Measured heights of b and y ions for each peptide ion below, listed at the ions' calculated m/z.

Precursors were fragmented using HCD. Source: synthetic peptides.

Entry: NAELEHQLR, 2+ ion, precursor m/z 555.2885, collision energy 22
175.119 20 (y1)
186.087 84 (b2)
288.203 18 (y2)
315.130 74 (b3)
398.227 17 (y6 2+)
416.262 30 (y3)
428.214 27 (b4)
462.749 89 (y7 2+)
498.267 66 (y8 2+)
553.320 89 (y4)
557.257 23 (b5)
682.363 84 (y5)
694.315 17 (b6)
795.447 100 (y6)
822.374 14 (b7)
924.490 66 (y7)
935.458 15 (b8)

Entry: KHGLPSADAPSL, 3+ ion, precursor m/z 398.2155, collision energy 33
110.071 9 (imm(H))
132.102 100 (y1)
218.637 2 (b4 2+)
219.134 24 (y2)
266.161 18 (b2)
267.163 7 (b5 2+)
310.679 6 (b6 2+)
316.187 9 (y3)
323.183 7 (b3)
346.198 12 (b7 2+)
403.711 75 (b8 2+)
436.267 42 (b4)
439.230 38 (b9 2+)
487.756 5 (b10 2+)
533.319 4 (b5)
620.352 6 (b6)
660.320 1 (y7)
691.389 7 (b7)
806.416 29 (b8)
877.453 32 (b9)

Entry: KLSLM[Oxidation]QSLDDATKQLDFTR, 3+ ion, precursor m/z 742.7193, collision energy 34
175.119 46 (y1)
242.186 14 (b2)
276.167 10 (y2)
329.218 6 (b3)
402.718 5 (b7 2+)
423.235 60 (y3)
442.302 5 (b4)
454.253 13 (y7 2+)
504.777 11 (y8 2+)
538.262 33 (y4)
540.296 13 (y9 2+)
574.287 5 (b10 2+)
597.809 10 (y10 2+)
651.346 68 (y5)
655.323 6 (y11 2+)
711.865 5 (y12 2+)
717.396 8 (b6)
724.377 10 (b13 2+)
755.381 14 (y13 2+)
779.405 100 (y6)
804.428 8 (b7)
819.410 10 (y14 2+)
892.928 11 (y15 2+)
907.500 38 (y7)
992.986 13 (y17 2+)
1008.547 25 (y8)
1032.539 6 (b9)
1049.528 6 (y18 2+)
1079.584 13 (y9)
1147.566 6 (b10)
1194.611 13 (y10)
1309.638 11 (y11)
1319.651 5 (b12)
1509.754 6 (y13)

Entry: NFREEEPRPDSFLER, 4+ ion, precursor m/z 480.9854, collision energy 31
175.119 22 (y1)
209.126 7 (y3 2+)
282.661 4 (y4 2+)
304.162 48 (y2)
372.865 2 (y9 3+)
417.246 79 (y3)
432.217 1 (y7 2+)
510.267 2 (y8 2+)
529.754 1 (b8 2+)
547.262 1 (b4)
553.941 19 (y13 3+)
558.793 100 (y9 2+)
564.314 9 (y4)
602.964 37 (y14 3+)
623.315 6 (y10 2+)
635.794 26 (b10 2+)
651.346 6 (y5)
676.305 5 (b5)
679.310 34 (b11 2+)
687.836 2 (y11 2+)
752.357 3 (y12 2+)
752.844 12 (b12 2+)
805.348 4 (b6)
863.426 6 (y7)

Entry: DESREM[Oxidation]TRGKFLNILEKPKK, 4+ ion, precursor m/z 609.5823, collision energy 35
147.113 68 (y1)
245.077 22 (b2)
248.166 2 (y6 3+)
275.208 16 (y2)
315.203 2 (y5 2+)
371.745 14 (y6 2+)
372.261 100 (y3)
428.287 4 (y7 2+)
451.879 2 (b11 3+)
485.308 2 (y8 2+)
488.210 1 (b4)
489.573 4 (b12 3+)
500.355 27 (y4)
511.222 3 (b8 2+)
527.588 6 (b13 3+)
565.282 12 (b14 3+)
602.977 5 (b15 3+)
603.780 10 (b10 2+)
629.398 45 (y5)
677.314 10 (b11 2+)
721.041 2 (b18 3+)
733.856 21 (b12 2+)
742.482 50 (y6)
763.739 4 (b19 3+)
790.878 40 (b13 2+)
847.420 7 (b14 2+)
855.566 8 (y7)
968.483 5 (b16 2+)
1032.531 4 (b17 2+)

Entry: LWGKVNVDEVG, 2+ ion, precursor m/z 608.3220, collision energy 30
175.108 50 (y2)
300.171 58 (b2)
304.150 2 (y3)
357.192 3 (b3)
399.237 4 (b7 2+)
419.177 2 (y4)
456.751 25 (b8 2+)
485.287 4 (b4)
521.272 44 (b9 2+)
570.806 2 (b10 2+)
584.355 9 (b5)
698.398 8 (b6)
797.467 17 (b7)
859.452 2 (y8)
912.494 22 (b8)
916.473 48 (y9)
1041.536 100 (b9)
1102.553 11 (y10)

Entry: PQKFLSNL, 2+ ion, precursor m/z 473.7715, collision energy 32
132.102 48 (y1)
226.119 100 (b2)
246.145 32 (y2)
307.687 9 (b5 2+)
333.177 12 (y3)
351.203 21 (b6 2+)
354.214 44 (b3)
408.224 16 (b7 2+)
446.261 2 (y4)
501.282 60 (b4)
593.329 7 (y5)
614.366 41 (b5)
701.398 44 (b6)
721.424 45 (y6)
815.441 24 (b7)
849.483 24 (y7)

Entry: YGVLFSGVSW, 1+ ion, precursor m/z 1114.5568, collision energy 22
292.129 5 (y2)
320.160 5 (b3)
391.198 5 (y3)
433.245 6 (b4)
535.251 16 (y5)
580.313 20 (b5)
667.345 18 (b6)
682.320 25 (y6)
724.366 20 (b7)
823.435 100 (b8)
894.472 2 (y8)
910.467 39 (b9)

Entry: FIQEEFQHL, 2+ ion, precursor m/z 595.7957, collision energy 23
261.160 42 (b2)
269.161 11 (y2)
337.169 2 (y5 2+)
389.218 20 (b3)
397.219 6 (y3)
465.719 48 (y7 2+)
518.261 6 (b4)
522.261 13 (y8 2+)
530.248 4 (b8 2+)
544.288 19 (y4)
647.304 5 (b5)
673.330 20 (y5)
802.373 51 (y6)
922.430 2 (b7)
930.432 100 (y7)
1043.516 5 (y8)

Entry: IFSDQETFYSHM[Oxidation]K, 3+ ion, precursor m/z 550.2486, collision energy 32
147.113 13 (y1)
259.623 3 (y4 2+)
261.160 45 (b2)
294.148 67 (y2)
341.155 12 (y5 2+)
414.689 5 (y6 2+)
431.207 43 (y3)
465.213 6 (y7 2+)
518.239 81 (y4)
593.763 20 (y9 2+)
651.277 21 (y10 2+)
681.302 100 (y5)
694.793 99 (y11 2+)
768.327 54 (y12 2+)
821.368 4 (b7)
828.371 81 (y6)
929.419 87 (y7)
1058.461 58 (y8)
1186.520 5 (y9)
1301.547 11 (y10)

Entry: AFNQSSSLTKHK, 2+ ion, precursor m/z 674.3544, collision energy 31
147.113 27 (y1)
219.113 50 (b2)
284.172 46 (y2)
333.156 23 (b3)
412.267 15 (y3)
461.214 8 (b4)
508.280 12 (y9 2+)
513.314 19 (y4)
565.302 85 (y10 2+)
626.398 8 (y5)
638.836 23 (y11 2+)
713.430 19 (y6)
800.462 42 (y7)
887.495 100 (y8)
1015.553 23 (y9)
1129.596 50 (y10)

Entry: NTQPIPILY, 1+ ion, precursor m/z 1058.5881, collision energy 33
182.081 2 (y1)
216.098 15 (b2)
295.165 38 (y2)
344.156 37 (b3)
441.209 30 (b4)
505.302 100 (y4)
554.293 15 (b5)
618.386 3 (y5)
651.346 3 (b6)
715.439 12 (y6)
764.430 4 (b7)